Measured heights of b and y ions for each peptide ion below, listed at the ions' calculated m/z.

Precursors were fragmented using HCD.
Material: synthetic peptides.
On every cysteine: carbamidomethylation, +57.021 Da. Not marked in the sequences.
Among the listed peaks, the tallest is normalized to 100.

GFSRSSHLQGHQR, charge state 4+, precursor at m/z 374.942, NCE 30
175.119	30	y1
205.097	3	b2
220.622	16	y3^2
249.133	7	y4^2
292.491	20	y7^3
303.178	53	y2
313.162	7	y5^2
369.704	29	y6^2
380.180	15	b7^2
431.557	100	y11^3
438.233	9	y7^2
440.236	14	y3
480.580	17	y12^3
497.258	88	y4
525.265	11	y9^2
622.294	5	b6
625.316	58	y5
738.401	20	y6
759.353	11	b7

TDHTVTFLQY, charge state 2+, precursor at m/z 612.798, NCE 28
182.081	100	y1
310.140	20	y2
401.690	5	b7^2
455.188	7	b4
458.232	13	b8^2
554.257	14	b5
655.305	19	b6
802.373	66	b7
915.457	50	b8
1043.516	20	b9

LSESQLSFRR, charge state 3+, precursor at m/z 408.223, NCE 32
175.119	11	y1
201.123	5	b2
283.164	2	y4^2
339.706	2	y5^2
403.735	3	y6^2
447.251	31	y7^2
511.773	30	y8^2
545.257	2	b5
555.289	100	y9^2
565.320	3	y4
678.405	2	y5
893.495	1	y7

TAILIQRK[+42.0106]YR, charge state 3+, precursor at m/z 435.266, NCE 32
173.092	14	b2
175.119	6	y1
286.176	2	b3
338.182	1	y2
396.727	4	y5^2
453.269	20	y6^2
508.288	3	y3
509.811	55	y7^2
566.353	100	y8^2
601.872	33	y9^2

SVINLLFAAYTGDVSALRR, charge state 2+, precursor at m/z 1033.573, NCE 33
175.119	43	y1
414.235	29	b4
527.319	43	b5
701.442	100	y6
940.523	14	y17^2
1137.601	14	y10
1279.675	14	y12
1426.744	14	y13

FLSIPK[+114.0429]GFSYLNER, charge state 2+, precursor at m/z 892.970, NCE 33
175.119	3	y1
261.160	17	b2
348.192	22	b3
418.204	2	y3
531.289	3	y4
614.309	5	y9^2
662.836	100	y10^2
694.352	3	y5
719.378	5	y11^2
781.384	7	y6
928.452	4	y7
985.474	27	y8
1227.612	7	y9
1324.664	84	y10
1437.749	3	y11
1524.781	5	y12

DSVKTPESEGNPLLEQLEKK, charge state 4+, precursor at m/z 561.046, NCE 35
147.113	20	y1
203.066	38	b2
275.208	27	y2
302.135	2	b3
314.669	3	b6^2
366.557	8	y9^3
387.721	2	y6^2
404.250	11	y3
430.230	14	b4
444.263	14	y7^2
500.806	4	y8^2
517.334	13	y4
531.277	52	b5
549.332	100	y9^2
570.968	7	y15^3
572.759	2	b11^2
606.353	13	y10^2
634.864	45	y11^2
645.393	18	y5
647.349	5	y17^3
699.385	9	y12^2
742.901	47	y13^2
757.373	18	b7
774.436	42	y6
807.423	6	y14^2
844.405	8	b8
855.949	36	y15^2
887.520	69	y7
906.473	12	y16^2
1000.604	11	y8
1030.469	3	b10
1097.656	48	y9
1268.721	4	y11

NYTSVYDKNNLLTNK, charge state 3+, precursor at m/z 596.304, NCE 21
278.114	24	b2
362.203	3	y3
379.161	4	b3
475.287	8	y4
530.293	2	y9^2
600.270	2	b10^2
611.825	16	y10^2
661.359	8	y11^2
704.875	29	y12^2
755.399	100	y13^2
836.931	5	y14^2